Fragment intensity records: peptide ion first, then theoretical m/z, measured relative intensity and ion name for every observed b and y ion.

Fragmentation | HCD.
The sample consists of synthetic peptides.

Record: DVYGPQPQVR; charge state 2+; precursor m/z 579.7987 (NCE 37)
peak(175.119, 115) y1
peak(215.103, 170) b2
peak(274.187, 31) y2
peak(314.182, 4) y5(2+)
peak(362.709, 137) y6(2+)
peak(378.166, 20) b3
peak(391.219, 31) y7(2+)
peak(402.246, 22) y3
peak(435.187, 19) b4
peak(472.751, 6) y8(2+)
peak(499.299, 999) y4
peak(627.357, 110) y5
peak(724.410, 470) y6
peak(781.432, 696) y7
peak(944.495, 303) y8

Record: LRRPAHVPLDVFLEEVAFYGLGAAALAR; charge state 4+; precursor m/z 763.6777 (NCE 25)
peak(175.119, 137) y1
peak(175.120, 137) b4(3+)
peak(246.156, 85) y2
peak(359.240, 100) y3
peak(430.277, 141) y4
peak(481.775, 51) y10(2+)
peak(501.314, 271) y5
peak(548.651, 60) b14(3+)
peak(572.352, 264) y6
peak(591.665, 421) b15(3+)
peak(624.688, 264) b16(3+)
peak(627.875, 126) b11(2+)
peak(629.373, 999) y7
peak(648.367, 198) b17(3+)
peak(701.409, 151) b12(2+)
peak(742.457, 165) y8
peak(757.951, 121) b13(2+)
peak(770.751, 75) b20(3+)
peak(799.478, 840) y9
peak(808.446, 118) b21(3+)
peak(822.473, 154) b14(2+)
peak(827.453, 121) b22(3+)
peak(886.994, 739) b15(2+)
peak(899.480, 106) y17(2+)
peak(936.528, 370) b16(2+)
peak(962.542, 301) y10
peak(972.047, 824) b17(2+)
peak(1045.581, 552) b18(2+)
peak(1109.610, 210) y11
peak(1155.623, 493) b20(2+)
peak(1180.647, 71) y12

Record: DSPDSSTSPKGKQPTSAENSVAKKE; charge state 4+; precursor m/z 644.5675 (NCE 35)
peak(148.060, 611) y1
peak(203.066, 827) b2
peak(238.147, 18) y4(2+)
peak(276.155, 999) y2
peak(287.682, 40) y5(2+)
peak(300.119, 330) b3
peak(331.198, 80) y6(2+)
peak(388.219, 136) y7(2+)
peak(404.250, 275) y3
peak(415.146, 17) b4
peak(420.886, 33) y12(3+)
peak(452.740, 59) y8(2+)
peak(475.287, 448) y4
peak(488.259, 39) y9(2+)
peak(506.270, 19) y14(3+)
peak(525.278, 39) y15(3+)
peak(531.775, 84) y10(2+)
peak(534.253, 42) b16(3+)
peak(574.356, 184) y5
peak(582.299, 160) y11(2+)
peak(600.327, 116) y17(3+)
peak(629.337, 114) y18(3+)
peak(630.825, 528) y12(2+)
peak(638.961, 69) b19(3+)
peak(658.310, 24) b13(2+)
peak(661.388, 176) y6
peak(663.020, 106) y19(3+)
peak(692.031, 160) y20(3+)
peak(694.854, 29) y13(2+)
peak(721.041, 418) y21(3+)
peak(759.384, 510) y22(3+)
peak(775.431, 211) y7
peak(787.413, 91) y15(2+)
peak(791.735, 819) y23(3+)
peak(800.876, 39) b16(2+)
peak(899.987, 159) y17(2+)
peak(904.473, 95) y8
peak(943.503, 71) y18(2+)
peak(975.511, 68) y9
peak(994.026, 43) y19(2+)
peak(1062.543, 131) y10
peak(1081.058, 61) y21(2+)
peak(1138.572, 54) y22(2+)
peak(1163.590, 31) y11
peak(1260.643, 75) y12

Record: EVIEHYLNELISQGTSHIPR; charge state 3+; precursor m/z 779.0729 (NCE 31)
peak(175.119, 99) y1
peak(229.118, 192) b2
peak(261.661, 63) y4(2+)
peak(272.172, 683) y2
peak(305.177, 34) y5(2+)
peak(342.202, 51) b3
peak(355.701, 24) y6(2+)
peak(384.212, 92) y7(2+)
peak(385.256, 171) y3
peak(448.241, 45) y8(2+)
peak(471.245, 31) b4
peak(491.757, 284) y9(2+)
peak(499.751, 35) b8(2+)
peak(522.315, 172) y4
peak(548.299, 97) y10(2+)
peak(564.272, 213) b9(2+)
peak(604.841, 23) y11(2+)
peak(608.304, 112) b5
peak(609.347, 156) y5
peak(620.814, 57) b10(2+)
peak(669.362, 18) y12(2+)
peak(677.356, 23) b11(2+)
peak(710.394, 129) y6
peak(720.872, 21) b12(2+)
peak(726.384, 43) y13(2+)
peak(767.416, 628) y7
peak(771.367, 162) b6
peak(782.926, 45) y14(2+)
peak(813.412, 12) b14(2+)
peak(864.457, 76) y15(2+)
peak(884.451, 127) b7
peak(895.474, 264) y8
peak(932.987, 108) y16(2+)
peak(975.981, 55) b17(2+)
peak(982.506, 999) y9
peak(997.508, 72) y17(2+)
peak(998.494, 156) b8
peak(1032.523, 46) b18(2+)
peak(1054.050, 42) y18(2+)
peak(1095.591, 302) y10
peak(1127.537, 503) b9
peak(1208.675, 60) y11
peak(1240.621, 286) b10
peak(1337.717, 31) y12
peak(1353.705, 82) b11
peak(1440.737, 14) b12
peak(1451.760, 19) y13
peak(1564.844, 15) y14

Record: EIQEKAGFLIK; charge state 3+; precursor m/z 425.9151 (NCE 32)
peak(147.113, 999) y1
peak(187.144, 52) y3(2+)
peak(243.134, 22) b2
peak(260.197, 539) y2
peak(260.678, 28) y4(2+)
peak(350.187, 12) b6(2+)
peak(373.281, 254) y3
peak(388.755, 130) y7(2+)
peak(453.276, 42) y8(2+)
peak(517.306, 179) y9(2+)
peak(520.349, 101) y4
peak(573.848, 20) y10(2+)
peak(577.371, 357) y5
peak(648.408, 533) y6
peak(776.503, 115) y7
peak(905.545, 37) y8

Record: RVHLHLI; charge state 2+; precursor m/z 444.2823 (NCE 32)
peak(132.102, 51) y1
peak(245.186, 152) y2
peak(253.664, 31) b4(2+)
peak(256.177, 28) b2
peak(322.193, 973) b5(2+)
peak(366.232, 5) y6(2+)
peak(378.735, 119) b6(2+)
peak(382.245, 88) y3
peak(393.236, 277) b3
peak(495.329, 15) y4
peak(506.320, 999) b4
peak(632.388, 5) y5
peak(643.379, 568) b5
peak(756.463, 14) b6

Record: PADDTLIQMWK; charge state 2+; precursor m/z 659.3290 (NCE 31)
peak(147.113, 602) y1
peak(169.097, 999) b2
peak(284.124, 739) b3
peak(333.192, 683) y2
peak(399.151, 672) b4
peak(464.233, 516) y3
peak(500.199, 188) b5
peak(592.291, 609) y4
peak(613.283, 413) b6
peak(705.375, 499) y5
peak(726.367, 275) b7
peak(818.459, 379) y6
peak(854.425, 235) b8
peak(919.507, 314) y7
peak(985.466, 129) b9
peak(1034.534, 207) y8
peak(1149.561, 845) y9
peak(1220.598, 703) y10

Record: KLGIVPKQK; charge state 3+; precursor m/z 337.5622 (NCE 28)
peak(147.113, 112) y1
peak(250.663, 297) y4(2+)
peak(275.171, 247) y2
peak(385.250, 92) y7(2+)
peak(403.266, 191) y3
peak(412.292, 398) b4
peak(441.792, 86) y8(2+)
peak(500.319, 999) y4
peak(511.360, 37) b5
peak(599.388, 137) y5
peak(769.493, 100) y7

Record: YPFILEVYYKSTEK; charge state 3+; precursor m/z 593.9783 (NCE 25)
peak(147.113, 88) y1
peak(261.123, 268) b2
peak(276.155, 14) y2
peak(296.669, 11) y5(2+)
peak(377.203, 17) y3
peak(378.200, 46) y6(2+)
peak(408.192, 82) b3
peak(459.732, 99) y7(2+)
peak(464.235, 97) y4
peak(509.266, 252) y8(2+)
peak(521.276, 59) b4
peak(573.787, 96) y9(2+)
peak(592.330, 108) y5
peak(630.330, 448) y10(2+)
peak(634.360, 25) b5
peak(686.872, 405) y11(2+)
peak(755.393, 141) y6
peak(760.406, 999) y12(2+)
peak(763.403, 96) b6
peak(808.932, 662) y13(2+)
peak(817.411, 14) b13(2+)
peak(862.471, 86) b7
peak(918.457, 136) y7
peak(1017.525, 57) y8
peak(1025.534, 32) b8
peak(1146.568, 48) y9
peak(1188.598, 10) b9
peak(1259.652, 53) y10
peak(1372.736, 8) y11

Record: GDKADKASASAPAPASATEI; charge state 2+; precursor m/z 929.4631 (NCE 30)
peak(261.145, 71) y2
peak(362.192, 101) y3
peak(372.188, 132) b4
peak(487.215, 150) b5
peak(520.261, 56) y5
peak(585.791, 130) b13(2+)
peak(615.310, 109) b6
peak(634.318, 86) b14(2+)
peak(669.836, 169) b15(2+)
peak(686.347, 127) b7
peak(686.359, 127) y15(2+)
peak(688.351, 942) y7
peak(713.352, 171) b16(2+)
peak(748.871, 170) b17(2+)
peak(759.388, 67) y8
peak(773.379, 60) b8
peak(799.394, 272) b18(2+)
peak(843.439, 61) y18(2+)
peak(844.416, 300) b9
peak(856.441, 542) y9
peak(863.916, 167) b19(2+)
peak(927.478, 139) y10
peak(931.448, 275) b10
peak(1002.485, 887) b11
peak(1170.575, 999) b13
peak(1338.665, 177) b15
peak(1496.734, 120) b17

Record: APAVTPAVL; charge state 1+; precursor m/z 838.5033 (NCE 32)
peak(169.097, 895) b2
peak(231.170, 251) y2
peak(240.134, 547) b3
peak(302.207, 53) y3
peak(339.203, 576) b4
peak(399.260, 999) y4
peak(440.250, 785) b5
peak(500.308, 325) y5
peak(537.303, 109) b6
peak(608.340, 192) b7
peak(707.409, 221) b8
peak(767.466, 34) y8

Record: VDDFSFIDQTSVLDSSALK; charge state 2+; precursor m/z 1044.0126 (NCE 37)
peak(147.113, 222) y1
peak(215.103, 336) b2
peak(260.197, 264) y2
peak(330.130, 999) b3
peak(331.234, 237) y3
peak(418.266, 233) y4
peak(477.198, 85) b4
peak(505.298, 707) y5
peak(564.230, 89) b5
peak(620.325, 402) y6
peak(711.298, 66) b6
peak(733.409, 487) y7
peak(824.383, 45) b7
peak(832.477, 172) y8
peak(919.509, 248) y9
peak(1020.557, 210) y10
peak(1148.616, 116) y11
peak(1263.643, 361) y12
peak(1376.727, 181) y13
peak(1523.795, 53) y14
peak(1610.827, 41) y15

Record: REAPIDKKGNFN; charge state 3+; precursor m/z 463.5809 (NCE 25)
peak(133.061, 268) y1
peak(179.098, 4) b3(2+)
peak(227.624, 251) b4(2+)
peak(280.129, 44) y2
peak(284.166, 28) b5(2+)
peak(286.151, 42) b2
peak(341.680, 26) b6(2+)
peak(354.195, 261) y6(2+)
peak(357.188, 999) b3
peak(405.727, 3) b7(2+)
peak(411.709, 67) y7(2+)
peak(451.194, 4) y4
peak(454.241, 209) b4
peak(469.775, 60) b8(2+)
peak(498.285, 41) b9(2+)
peak(516.777, 12) y9(2+)
peak(552.296, 16) y10(2+)
peak(555.307, 142) b10(2+)
peak(567.325, 119) b5
peak(579.289, 41) y5
peak(616.817, 3) y11(2+)
peak(628.841, 299) b11(2+)
peak(682.352, 213) b6
peak(707.383, 32) y6
peak(810.447, 13) b7
peak(822.410, 129) y7
peak(935.495, 10) y8